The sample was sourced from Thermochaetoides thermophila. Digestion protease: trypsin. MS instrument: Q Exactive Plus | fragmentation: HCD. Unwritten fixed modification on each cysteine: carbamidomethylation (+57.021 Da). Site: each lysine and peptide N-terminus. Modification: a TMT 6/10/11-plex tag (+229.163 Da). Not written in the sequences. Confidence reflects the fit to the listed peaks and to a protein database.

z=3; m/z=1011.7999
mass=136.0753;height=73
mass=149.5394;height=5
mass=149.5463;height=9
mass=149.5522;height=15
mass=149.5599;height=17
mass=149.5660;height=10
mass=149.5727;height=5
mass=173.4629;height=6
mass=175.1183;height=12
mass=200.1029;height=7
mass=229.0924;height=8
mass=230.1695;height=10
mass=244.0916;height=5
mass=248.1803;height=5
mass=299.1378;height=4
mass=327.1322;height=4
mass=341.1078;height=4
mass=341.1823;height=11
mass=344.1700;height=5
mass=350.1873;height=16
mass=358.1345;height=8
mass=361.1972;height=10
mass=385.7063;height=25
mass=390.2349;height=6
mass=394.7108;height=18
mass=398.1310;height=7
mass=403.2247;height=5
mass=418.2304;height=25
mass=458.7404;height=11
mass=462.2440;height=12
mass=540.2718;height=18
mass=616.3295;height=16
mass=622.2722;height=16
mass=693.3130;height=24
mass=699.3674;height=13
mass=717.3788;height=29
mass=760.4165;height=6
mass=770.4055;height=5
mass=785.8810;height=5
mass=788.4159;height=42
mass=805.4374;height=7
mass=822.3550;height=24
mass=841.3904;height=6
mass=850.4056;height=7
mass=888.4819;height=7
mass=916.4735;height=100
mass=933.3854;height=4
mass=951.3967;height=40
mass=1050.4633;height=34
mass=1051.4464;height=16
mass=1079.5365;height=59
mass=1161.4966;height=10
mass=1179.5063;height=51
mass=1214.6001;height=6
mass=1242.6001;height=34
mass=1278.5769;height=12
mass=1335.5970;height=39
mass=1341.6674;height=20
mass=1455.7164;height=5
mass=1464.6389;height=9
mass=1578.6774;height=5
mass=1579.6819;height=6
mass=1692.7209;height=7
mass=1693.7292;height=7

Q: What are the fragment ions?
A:
- 136.0753: imm. Y
- 175.1183: y1
- 200.1029: internal AQ
- 229.0924: internal NN
- 230.1695: intact tag
- 244.0916: internal NE
- 299.1378: internal YY-CO
- 327.1322: internal YY
- 344.1700: y2-NH3
- 358.1345: internal NNE
- 361.1972: y2
- 390.2349: a2
- 418.2304: b2
- 462.2440: y3
- 616.3295: b4
- 622.2722: y4
- 693.3130: y5
- 699.3674: b5-H2O
- 717.3788: b5
- 760.4165: a6
- 770.4055: b6-H2O
- 788.4159: b6
- 822.3550: y6
- 888.4819: a7
- 916.4735: b7
- 933.3854: y7-H2O
- 951.3967: y7
- 1050.4633: y8
- 1079.5365: b8
- 1161.4966: y9-H2O
- 1179.5063: y9
- 1214.6001: a9
- 1242.6001: b9
- 1278.5769: y10
- 1335.5970: y11
- 1341.6674: b10
- 1455.7164: b11
- 1464.6389: y12
- 1578.6774: y13
- 1579.6819: y13 isotope
- 1692.7209: y14
- 1693.7292: y14 isotope

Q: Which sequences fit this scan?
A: GMPTTAQYYVNNEGVEVEEACTWR
How sure: near certain